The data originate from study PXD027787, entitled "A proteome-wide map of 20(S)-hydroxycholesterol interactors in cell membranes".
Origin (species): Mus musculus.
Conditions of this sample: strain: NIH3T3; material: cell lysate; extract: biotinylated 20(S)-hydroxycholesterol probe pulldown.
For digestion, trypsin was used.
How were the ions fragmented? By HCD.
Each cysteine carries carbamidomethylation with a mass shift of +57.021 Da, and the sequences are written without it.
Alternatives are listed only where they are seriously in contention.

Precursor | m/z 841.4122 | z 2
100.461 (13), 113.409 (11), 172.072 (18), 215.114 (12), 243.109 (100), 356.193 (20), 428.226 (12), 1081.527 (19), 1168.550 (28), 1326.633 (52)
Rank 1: (+43.01)-AGAISASGPELEGAGHSK (40%)
Fragment assignments: 243.109 b3 | 1326.633 y14 | 1168.550 y12 | 356.193 b4 | 1081.527 y11 | 172.072 b2 | 215.114 a3 | 428.226 y4